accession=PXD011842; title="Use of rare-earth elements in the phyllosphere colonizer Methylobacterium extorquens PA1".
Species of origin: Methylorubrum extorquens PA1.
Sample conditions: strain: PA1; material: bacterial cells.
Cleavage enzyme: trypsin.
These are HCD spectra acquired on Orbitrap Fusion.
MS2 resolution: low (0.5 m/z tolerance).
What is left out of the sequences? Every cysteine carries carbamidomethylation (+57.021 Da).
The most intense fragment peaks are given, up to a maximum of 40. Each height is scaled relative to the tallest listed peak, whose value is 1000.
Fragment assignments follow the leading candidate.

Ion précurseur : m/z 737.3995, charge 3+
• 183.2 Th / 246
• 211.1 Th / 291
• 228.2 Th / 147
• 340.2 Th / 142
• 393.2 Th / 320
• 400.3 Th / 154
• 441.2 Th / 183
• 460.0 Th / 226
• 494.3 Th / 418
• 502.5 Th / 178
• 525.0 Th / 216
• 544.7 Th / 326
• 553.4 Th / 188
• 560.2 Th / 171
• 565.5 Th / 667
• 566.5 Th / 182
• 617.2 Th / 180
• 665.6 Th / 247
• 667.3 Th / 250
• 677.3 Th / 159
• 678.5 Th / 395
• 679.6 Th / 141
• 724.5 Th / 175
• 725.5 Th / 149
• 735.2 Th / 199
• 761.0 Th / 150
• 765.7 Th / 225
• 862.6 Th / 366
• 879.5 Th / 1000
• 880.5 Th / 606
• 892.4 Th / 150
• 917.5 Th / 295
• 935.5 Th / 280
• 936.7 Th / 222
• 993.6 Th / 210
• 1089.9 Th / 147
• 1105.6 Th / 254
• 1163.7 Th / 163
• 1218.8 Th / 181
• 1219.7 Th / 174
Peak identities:
393.2 → y_3
494.3 → y_4
565.5 → y_5
678.5 → y_6
765.7 → y_7
879.5 → y_8
211.1 → b_2
340.2 → b_3
441.2 → b_4
667.3 → b_6
724.5 → b_7
935.5 → b_9
525.0 → b_10++
1218.8 → b_12
228.2 → y_2-H2O
735.2 → y_14-H2O++
917.5 → b_9-H2O
183.2 → a_2
544.7 → b_11-H2O++ or y_10-H2O++
553.4 → y_10++ or b_11++
1105.6 → b_11 or y_10
566.5 → y_5 iso1
679.6 → y_6 iso1
880.5 → y_8 iso1
1219.7 → b_12 iso1
Hits:
* PIETPEGPNIGLINSLATFAR (confident, 99%)
Modifications: none
Elemental formula: C99H160N26O31
Mass error: +1.1 ppm
From protein: DNA-directed RNA polymerase subunit beta (rpoB, A9W8N8)
Position in protein: 568-588
Protein's organism: Methylorubrum extorquens
Termini: one end was not made by the enzyme
Residues whose order the peaks leave open: P1-I2, P5-E6, P8-N9, G11-L12, F19-R21